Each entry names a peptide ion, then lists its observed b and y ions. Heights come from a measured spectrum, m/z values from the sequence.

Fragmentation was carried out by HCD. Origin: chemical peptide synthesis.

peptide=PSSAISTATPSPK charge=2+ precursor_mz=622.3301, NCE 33
147.113 [672] [y1] | 185.092 [759] [b2] | 244.166 [756] [y2] | 272.124 [304] [b3] | 343.161 [471] [b4]
428.250 [729] [y4] | 529.298 [172] [y5] | 701.383 [236] [y7] | 788.415 [999] [y8] | 901.499 [294] [y9]
1059.568 [384] [y11] | 1146.600 [588] [y12]

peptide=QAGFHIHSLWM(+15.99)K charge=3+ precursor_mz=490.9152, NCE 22
147.113 [64] [y1] | 200.103 [117] [b2] | 294.148 [46] [y2] | 340.675 [34] [y5++] | 409.205 [274] [y6++]
465.747 [248] [y7++] | 480.228 [175] [y3] | 534.276 [317] [y8++] | 593.312 [111] [y4] | 607.811 [126] [y9++]
636.321 [999] [y10++] | 662.816 [60] [b11++] | 671.840 [548] [y11++] | 680.344 [326] [y5] | 817.403 [137] [y6]

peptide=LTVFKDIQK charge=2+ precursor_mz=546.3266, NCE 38
147.113 [999] [y1] | 215.139 [597] [b2] | 275.171 [72] [y2] | 388.255 [120] [y3] | 389.727 [126] [y6++]
439.261 [96] [y7++] | 503.282 [182] [y4] | 631.377 [173] [y5] | 704.398 [174] [b6] | 778.446 [386] [y6]
877.514 [135] [y7]

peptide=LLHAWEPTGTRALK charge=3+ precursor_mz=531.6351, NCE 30
147.113 [331] [y1] | 227.175 [121] [b2] | 323.206 [75] [y6++] | 364.234 [605] [b3] | 375.700 [65] [b6++]
422.256 [999] [y8++] | 424.227 [101] [b7++] | 435.271 [220] [b4] | 474.751 [30] [b8++] | 486.777 [85] [y9++]
579.817 [206] [y10++] | 588.383 [36] [y5] | 615.336 [510] [y11++] | 621.351 [259] [b5] | 645.404 [648] [y6]
683.865 [684] [y12++] | 740.407 [33] [y13++] | 746.452 [521] [y7] | 750.393 [575] [b6] | 843.505 [921] [y8]
972.547 [105] [y9] | 1158.627 [96] [y10] | 1229.664 [28] [y11]

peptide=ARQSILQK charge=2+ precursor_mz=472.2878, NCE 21
147.113 [899] [y1] | 275.171 [233] [y2] | 358.719 [683] [y6++] | 388.255 [214] [y3] | 556.320 [642] [b5]
669.404 [860] [b6] | 716.430 [639] [y6] | 797.463 [999] [b7]

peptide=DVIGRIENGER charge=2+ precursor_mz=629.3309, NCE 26
175.119 [285] [y1] | 215.103 [89] [b2] | 328.187 [34] [b3] | 465.741 [25] [y8++] | 475.226 [172] [y4]
522.283 [49] [y9++] | 541.309 [44] [b5] | 571.817 [999] [y10++] | 604.269 [35] [y5] | 717.353 [68] [y6]
783.436 [210] [b7] | 897.479 [39] [b8] | 1083.543 [267] [b10]

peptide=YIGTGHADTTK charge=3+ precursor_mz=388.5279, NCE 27
147.113 [281] [y1] | 248.160 [113] [y2] | 277.155 [90] [b2] | 336.669 [225] [y6++] | 349.208 [180] [y3]
365.180 [410] [y7++] | 415.704 [235] [y8++] | 444.215 [999] [y9++] | 464.235 [82] [y4] | 492.245 [117] [b5]
500.757 [579] [y10++] | 535.272 [331] [y5] | 672.331 [87] [y6] | 729.353 [252] [y7] | 887.422 [120] [y9]

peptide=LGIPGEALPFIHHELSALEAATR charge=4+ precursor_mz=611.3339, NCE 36
171.113 [191] [b2] | 175.119 [275] [y1] | 276.167 [75] [y2] | 347.204 [205] [y3] | 418.241 [617] [y4]
547.283 [691] [y5] | 599.315 [219] [y11++] | 638.351 [84] [b7] | 660.367 [247] [y6] | 667.844 [420] [y12++]
731.405 [103] [y7] | 797.920 [102] [y14++] | 818.437 [310] [y8] | 846.447 [999] [y15++] | 902.989 [103] [y16++]
931.521 [292] [y9] | 938.507 [95] [y17++] | 1031.539 [217] [y19++] | 1060.563 [380] [y10] | 1197.622 [498] [y11]
1334.681 [119] [y12]

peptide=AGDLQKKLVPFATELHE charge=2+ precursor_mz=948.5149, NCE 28
148.060 [62] [y1] | 244.093 [120] [b3] | 285.119 [556] [y2] | 398.203 [131] [y3] | 485.235 [202] [b5]
613.330 [113] [b6] | 628.294 [88] [y5] | 699.331 [87] [y6] | 741.425 [204] [b7] | 749.917 [150] [b14++]
806.459 [232] [b15++] | 826.972 [145] [y14++] | 854.509 [236] [b8] | 874.988 [756] [b16++] | 884.486 [126] [y15++]
943.452 [999] [y8] | 953.578 [798] [b9] | 1042.520 [245] [y9] | 1155.604 [232] [y10] | 1283.699 [228] [y11]

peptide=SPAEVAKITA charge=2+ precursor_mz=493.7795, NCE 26
185.092 [999] [b2] | 191.103 [492] [y2] | 256.129 [402] [b3] | 304.187 [51] [y3] | 385.172 [398] [b4]
398.732 [43] [b8++] | 401.737 [42] [y8++] | 432.282 [131] [y4] | 449.256 [302] [b9++] | 450.263 [851] [y9++]
484.240 [198] [b5] | 503.319 [404] [y5] | 555.277 [133] [b6] | 602.387 [465] [y6] | 683.372 [155] [b7]
731.430 [408] [y7] | 796.456 [336] [b8] | 802.467 [434] [y8] | 897.504 [92] [b9]

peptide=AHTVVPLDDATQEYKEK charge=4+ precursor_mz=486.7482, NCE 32
147.113 [113] [y1] | 209.103 [197] [b2] | 254.648 [13] [b5++] | 276.155 [87] [y2] | 284.160 [8] [y4++]
303.174 [124] [b6++] | 310.151 [194] [b3] | 404.250 [97] [y3] | 409.219 [466] [b4] | 412.711 [26] [y6++]
447.217 [8] [y11+++] | 463.235 [104] [y7++] | 479.568 [133] [y12+++] | 498.753 [180] [y8++] | 508.288 [999] [b5]
556.267 [168] [y9++] | 567.314 [202] [y4] | 613.780 [419] [y10++] | 670.322 [152] [y11++] | 696.356 [221] [y5]
718.849 [215] [y12++] | 824.415 [162] [y6] | 925.463 [183] [y7] | 996.500 [87] [y8] | 1111.527 [48] [y9]
1226.554 [86] [y10] | 1339.638 [13] [y11]

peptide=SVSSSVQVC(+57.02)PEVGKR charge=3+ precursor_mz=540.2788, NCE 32
175.119 [147] [y1] | 187.108 [537] [b2] | 230.156 [10] [y4++] | 274.140 [80] [b3] | 303.214 [13] [y2]
343.203 [57] [y6++] | 360.235 [136] [y3] | 361.172 [95] [b4] | 423.219 [92] [y7++] | 459.304 [118] [y4]
472.753 [53] [y8++] | 536.782 [209] [y9++] | 547.272 [10] [b6] | 586.316 [131] [y10++] | 629.832 [150] [y11++]
673.348 [127] [y12++] | 675.331 [13] [b7] | 685.399 [939] [y6] | 716.864 [592] [y13++] | 845.430 [999] [y7]
944.498 [663] [y8] | 1072.557 [460] [y9] | 1171.625 [42] [y10]

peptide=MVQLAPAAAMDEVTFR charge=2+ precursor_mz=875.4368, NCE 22
175.119 [8] [y1] | 231.116 [22] [b2] | 322.187 [6] [y2] | 359.175 [184] [b3] | 423.235 [17] [y3]
472.259 [159] [b4] | 522.303 [8] [y4] | 543.296 [411] [b5] | 604.292 [38] [y11++] | 639.811 [20] [y12++]
651.346 [12] [y5] | 711.386 [10] [b7] | 760.382 [36] [y14++] | 766.373 [14] [y6] | 782.423 [21] [b8]
853.460 [14] [b9] | 897.413 [23] [y7] | 968.451 [51] [y8] | 984.501 [4] [b10] | 1039.488 [24] [y9]
1110.525 [13] [y10] | 1207.578 [999] [y11] | 1278.615 [144] [y12] | 1327.638 [7] [b13] | 1391.699 [54] [y13]
1519.757 [6] [y14]